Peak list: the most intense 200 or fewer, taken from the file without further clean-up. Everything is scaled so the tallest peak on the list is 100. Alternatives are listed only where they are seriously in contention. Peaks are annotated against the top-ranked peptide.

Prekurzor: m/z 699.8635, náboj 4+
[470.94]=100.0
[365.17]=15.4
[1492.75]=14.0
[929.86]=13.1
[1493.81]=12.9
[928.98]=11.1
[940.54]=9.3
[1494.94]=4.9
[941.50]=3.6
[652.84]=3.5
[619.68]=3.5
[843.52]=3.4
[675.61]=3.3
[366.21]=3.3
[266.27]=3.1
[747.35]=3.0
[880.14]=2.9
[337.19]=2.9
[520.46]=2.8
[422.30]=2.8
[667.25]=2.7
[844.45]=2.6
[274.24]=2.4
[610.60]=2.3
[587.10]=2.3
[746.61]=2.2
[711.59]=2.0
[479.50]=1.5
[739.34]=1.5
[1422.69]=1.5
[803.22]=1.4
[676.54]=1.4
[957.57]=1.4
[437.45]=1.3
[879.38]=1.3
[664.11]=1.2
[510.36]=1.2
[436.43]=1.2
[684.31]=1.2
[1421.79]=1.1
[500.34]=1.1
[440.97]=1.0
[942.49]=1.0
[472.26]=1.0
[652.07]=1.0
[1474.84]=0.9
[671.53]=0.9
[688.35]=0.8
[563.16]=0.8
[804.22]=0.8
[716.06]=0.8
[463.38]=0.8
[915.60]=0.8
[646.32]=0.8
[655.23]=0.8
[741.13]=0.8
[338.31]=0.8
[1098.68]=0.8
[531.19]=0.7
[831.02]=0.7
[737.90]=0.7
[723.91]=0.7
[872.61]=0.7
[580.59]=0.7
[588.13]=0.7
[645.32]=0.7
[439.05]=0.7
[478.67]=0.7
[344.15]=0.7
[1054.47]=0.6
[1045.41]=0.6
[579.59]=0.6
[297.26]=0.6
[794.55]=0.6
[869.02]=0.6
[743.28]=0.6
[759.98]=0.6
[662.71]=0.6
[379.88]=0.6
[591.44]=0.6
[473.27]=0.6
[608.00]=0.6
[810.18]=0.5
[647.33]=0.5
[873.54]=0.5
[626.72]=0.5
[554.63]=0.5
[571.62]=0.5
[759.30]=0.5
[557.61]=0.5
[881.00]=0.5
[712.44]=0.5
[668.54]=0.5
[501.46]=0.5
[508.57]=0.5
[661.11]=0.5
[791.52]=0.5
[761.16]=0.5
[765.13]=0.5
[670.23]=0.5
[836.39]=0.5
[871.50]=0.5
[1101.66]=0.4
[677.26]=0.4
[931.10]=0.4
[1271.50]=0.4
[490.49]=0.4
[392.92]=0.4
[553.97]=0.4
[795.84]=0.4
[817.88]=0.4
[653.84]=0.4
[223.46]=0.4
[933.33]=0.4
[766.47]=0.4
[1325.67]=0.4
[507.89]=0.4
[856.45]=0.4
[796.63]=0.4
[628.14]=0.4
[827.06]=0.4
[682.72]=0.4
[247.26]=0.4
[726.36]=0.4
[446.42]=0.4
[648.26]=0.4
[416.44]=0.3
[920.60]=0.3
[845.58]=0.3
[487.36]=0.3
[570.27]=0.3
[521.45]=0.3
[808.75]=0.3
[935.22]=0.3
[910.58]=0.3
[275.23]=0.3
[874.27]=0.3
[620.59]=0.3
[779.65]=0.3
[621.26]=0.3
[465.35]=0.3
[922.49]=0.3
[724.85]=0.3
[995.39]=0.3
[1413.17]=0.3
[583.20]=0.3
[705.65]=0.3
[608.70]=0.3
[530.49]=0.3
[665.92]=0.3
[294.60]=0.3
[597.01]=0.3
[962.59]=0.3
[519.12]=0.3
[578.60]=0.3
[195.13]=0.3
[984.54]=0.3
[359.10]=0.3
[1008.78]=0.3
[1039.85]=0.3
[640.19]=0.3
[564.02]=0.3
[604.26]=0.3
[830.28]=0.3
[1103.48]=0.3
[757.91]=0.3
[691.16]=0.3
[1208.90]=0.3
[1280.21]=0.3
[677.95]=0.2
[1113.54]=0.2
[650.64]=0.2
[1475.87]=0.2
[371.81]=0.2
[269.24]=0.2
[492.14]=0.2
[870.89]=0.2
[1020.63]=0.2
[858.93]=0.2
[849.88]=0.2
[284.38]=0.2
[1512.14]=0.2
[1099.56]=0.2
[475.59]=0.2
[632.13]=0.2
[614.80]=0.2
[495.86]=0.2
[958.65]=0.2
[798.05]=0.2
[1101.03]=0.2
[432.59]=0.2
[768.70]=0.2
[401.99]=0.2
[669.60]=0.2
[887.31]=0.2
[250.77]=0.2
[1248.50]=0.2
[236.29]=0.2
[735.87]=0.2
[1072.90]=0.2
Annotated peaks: 274.24 = y2+ +VR; 843.52 = y7+; 422.30 = y7++; 940.54 = y8+ +P; 470.94 = y8++; 520.46 = y9++ +V; 652.84 = y12++ +PPA; 711.59 = b12++; 1492.75 = b13+ +A; 747.35 = b13++; 928.98 = b17++ or b18-H3PO4++; 941.50 = y8+ isotope; 1493.81 = b13+ isotope
Peptide call: (+229.16)-SVATGPMT(+79.97)PQAAAPPAVPPVFPEVR
Reliability: 80%
Lower-ranked matches: (+229.16)-SVAT(+79.97)GPMTPQAAAPPAVPPVFPEVR, 5%
These differ only in where the modification sits.
Protein's organism: Mus musculus | Neutral mass: 2795.425 Da

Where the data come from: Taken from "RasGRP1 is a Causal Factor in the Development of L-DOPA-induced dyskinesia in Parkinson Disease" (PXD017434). Sample from Mus musculus. Conditions of this sample: material: striatum; treatment: L-DOPA; extract: phosphopeptide enrichment (Fe-NTA). Digestion enzyme: trypsin. Acquired on Orbitrap Fusion with CID. Expect fragment mass errors of up to 0.5 m/z.